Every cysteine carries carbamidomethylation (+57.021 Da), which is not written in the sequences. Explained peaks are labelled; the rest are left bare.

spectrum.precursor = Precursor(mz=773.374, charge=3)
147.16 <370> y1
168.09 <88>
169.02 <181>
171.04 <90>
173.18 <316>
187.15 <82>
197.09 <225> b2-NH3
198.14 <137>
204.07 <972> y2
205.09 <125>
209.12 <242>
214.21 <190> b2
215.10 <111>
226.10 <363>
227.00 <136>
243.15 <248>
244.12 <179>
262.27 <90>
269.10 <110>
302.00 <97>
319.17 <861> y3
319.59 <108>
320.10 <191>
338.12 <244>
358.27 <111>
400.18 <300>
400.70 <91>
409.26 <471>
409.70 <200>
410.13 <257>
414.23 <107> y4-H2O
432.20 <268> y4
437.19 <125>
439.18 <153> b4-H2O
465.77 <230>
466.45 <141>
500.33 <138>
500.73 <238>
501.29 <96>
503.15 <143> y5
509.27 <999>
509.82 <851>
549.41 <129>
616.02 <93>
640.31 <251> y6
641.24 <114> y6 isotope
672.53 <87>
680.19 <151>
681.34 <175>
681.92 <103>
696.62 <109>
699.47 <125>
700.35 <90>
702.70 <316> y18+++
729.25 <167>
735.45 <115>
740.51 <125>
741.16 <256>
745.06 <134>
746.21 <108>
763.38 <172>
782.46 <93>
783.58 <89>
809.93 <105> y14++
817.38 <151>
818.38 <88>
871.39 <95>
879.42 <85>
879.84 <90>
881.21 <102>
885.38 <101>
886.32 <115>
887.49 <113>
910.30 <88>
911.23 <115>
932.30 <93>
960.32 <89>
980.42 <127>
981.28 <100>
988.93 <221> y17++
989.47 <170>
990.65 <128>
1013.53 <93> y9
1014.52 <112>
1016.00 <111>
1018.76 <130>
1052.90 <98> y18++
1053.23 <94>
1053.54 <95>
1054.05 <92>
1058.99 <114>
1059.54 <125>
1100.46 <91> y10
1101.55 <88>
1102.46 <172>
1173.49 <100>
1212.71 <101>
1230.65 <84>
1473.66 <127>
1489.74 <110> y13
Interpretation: VNKDNEEFLESNKMHAIN[Deamidated]GK (confidence 95%)
Modified residues: deamidation on N18 | Formula: C98H156N28O35S | Calculated mass: 2317.1009 Da | Explained intensity: 26% | Order not fixed by the main ion series: V1-N2, D4-E6, F8-E10, N12-M14

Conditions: Organism of origin: Mus musculus. Digestion of the proteins employed trypsin. Fragment tolerance: 0.5 m/z.